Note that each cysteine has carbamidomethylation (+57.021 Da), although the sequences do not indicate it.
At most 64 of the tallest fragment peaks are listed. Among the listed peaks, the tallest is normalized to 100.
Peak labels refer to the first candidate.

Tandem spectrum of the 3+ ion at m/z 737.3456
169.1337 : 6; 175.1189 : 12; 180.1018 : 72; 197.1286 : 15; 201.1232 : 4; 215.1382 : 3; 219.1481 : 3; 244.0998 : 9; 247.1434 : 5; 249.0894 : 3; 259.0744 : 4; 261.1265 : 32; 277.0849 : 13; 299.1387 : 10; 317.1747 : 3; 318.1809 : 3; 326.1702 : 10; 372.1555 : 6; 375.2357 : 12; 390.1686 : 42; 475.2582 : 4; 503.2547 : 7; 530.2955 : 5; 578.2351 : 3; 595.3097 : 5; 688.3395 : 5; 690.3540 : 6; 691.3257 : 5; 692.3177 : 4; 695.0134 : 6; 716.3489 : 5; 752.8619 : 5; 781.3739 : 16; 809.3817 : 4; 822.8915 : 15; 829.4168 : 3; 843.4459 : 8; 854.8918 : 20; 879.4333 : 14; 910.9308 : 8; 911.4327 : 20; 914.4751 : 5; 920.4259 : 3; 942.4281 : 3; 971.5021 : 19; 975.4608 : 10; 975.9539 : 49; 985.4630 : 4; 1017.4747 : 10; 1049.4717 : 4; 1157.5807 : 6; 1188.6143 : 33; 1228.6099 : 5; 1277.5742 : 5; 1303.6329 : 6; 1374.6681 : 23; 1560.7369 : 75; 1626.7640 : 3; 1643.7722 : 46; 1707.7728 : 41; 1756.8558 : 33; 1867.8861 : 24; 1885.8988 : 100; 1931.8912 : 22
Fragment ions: y1 +R = 175.1189, y3 +SL = 375.2357, y5 +WE = 690.3540, y8(2+) +NVR = 530.2955, y9 +E = 1188.6143, y10 +D = 1303.6329, y11 +A = 1374.6681, y13 +GE = 1560.7369, y14 +M[Oxidation] = 1707.7728, y15(2+) +L = 910.9308, y16(2+) +E = 975.4608, b2 +IM[Oxidation] = 261.1265, b3 +E = 390.1686, b4 +L = 503.2547, y6-17 = 829.4168, y14-64 = 1643.7722, y15-64 = 1756.8558, y16-64 = 1885.8988, y16-18 = 1931.8912, b2-64 = 197.1286, b3-64 = 326.1702, b3-18 = 372.1555, a4 = 475.2582
Putative peptide: IM[Oxidation]ELM[Oxidation]GEADENVRWESLR
How sure: firm, 99%
Modifications: oxidation on M2 and oxidation on M5
Molecular formula: C92H148N26O33S2
Protein: V-type proton ATPase subunit H (SMACR_04272, A0A8S9A232)
Neutral mass: 2209.015 Da
Residues the ladder does not order: I1-M2, G6-E7, N11-R13, W14-E15, S16-L17
Another precursor seems to contribute: VFAWGAGQQGQLGR, charge 2, m/z 737.88; its peaks: b2 = 247.1434, b3 = 318.1809, y8 = 843.4459, y9 = 914.4751, y10 = 971.5021, y11 = 1157.5807, y12 = 1228.6099

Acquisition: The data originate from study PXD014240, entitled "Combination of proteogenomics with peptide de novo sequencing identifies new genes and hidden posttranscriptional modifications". organism=Sordaria macrospora. Sample details: strain: R19027 (wild type); genotype: wild type; genome: PRJNA391581; material: mycelium; time: 7 days; medium: BMM liquid medium; method: trypsin digestion, pH 8. Enzyme used for proteolysis: trypsin.